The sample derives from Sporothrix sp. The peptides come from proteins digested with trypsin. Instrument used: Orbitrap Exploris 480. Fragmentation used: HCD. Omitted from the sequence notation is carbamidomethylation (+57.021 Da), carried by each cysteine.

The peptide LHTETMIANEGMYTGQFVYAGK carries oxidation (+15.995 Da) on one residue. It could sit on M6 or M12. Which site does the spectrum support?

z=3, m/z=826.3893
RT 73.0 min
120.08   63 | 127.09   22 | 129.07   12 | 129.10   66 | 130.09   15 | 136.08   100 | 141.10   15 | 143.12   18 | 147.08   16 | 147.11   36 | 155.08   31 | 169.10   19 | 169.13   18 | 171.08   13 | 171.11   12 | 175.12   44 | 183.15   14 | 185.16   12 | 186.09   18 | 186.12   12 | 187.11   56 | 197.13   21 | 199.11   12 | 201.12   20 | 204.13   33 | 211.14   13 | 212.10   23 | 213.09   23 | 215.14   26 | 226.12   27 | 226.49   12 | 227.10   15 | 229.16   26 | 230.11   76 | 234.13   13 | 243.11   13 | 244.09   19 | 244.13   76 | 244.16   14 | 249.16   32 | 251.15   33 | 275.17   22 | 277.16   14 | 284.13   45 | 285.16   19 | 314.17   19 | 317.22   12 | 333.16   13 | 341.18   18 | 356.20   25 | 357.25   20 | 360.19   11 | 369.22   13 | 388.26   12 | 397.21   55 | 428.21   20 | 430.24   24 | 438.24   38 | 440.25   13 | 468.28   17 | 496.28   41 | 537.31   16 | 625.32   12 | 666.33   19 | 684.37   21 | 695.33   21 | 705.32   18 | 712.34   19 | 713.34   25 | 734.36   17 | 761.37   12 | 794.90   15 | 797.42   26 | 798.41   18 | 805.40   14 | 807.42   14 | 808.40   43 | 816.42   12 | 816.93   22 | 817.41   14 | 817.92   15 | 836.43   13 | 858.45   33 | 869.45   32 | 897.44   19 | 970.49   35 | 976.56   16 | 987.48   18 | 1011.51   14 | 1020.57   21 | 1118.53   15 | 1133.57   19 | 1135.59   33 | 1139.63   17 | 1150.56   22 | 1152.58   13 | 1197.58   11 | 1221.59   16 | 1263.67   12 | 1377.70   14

Fits M12, not M6: b6 at 713.34, b8 at 897.44 and b9 at 1011.51. The site is M12, that is, LHTETMIANEGM[Oxidation]YTGQFVYAGK.

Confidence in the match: 99%
Fragment matches: [(147.11, "y1"), (204.13, "y2"), (275.17, "y3"), (438.24, "y4"), (537.31, "y5"), (684.37, "y6"), (869.45, "y8"), (970.49, "y9"), (1133.57, "y10"), (251.15, "b2"), (713.34, "b6"), (897.44, "b8"), (1011.51, "b9"), (129.10, "y1-H2O"), (130.09, "y1-NH3"), (186.12, "y2-H2O"), (187.11, "y2-NH3"), (695.33, "b6-H2O"), (808.40, "b7-H2O"), (333.16, "int(GQF)"), (428.21, "int(IANE)"), (120.08, "F immonium"), (136.08, "Y immonium")]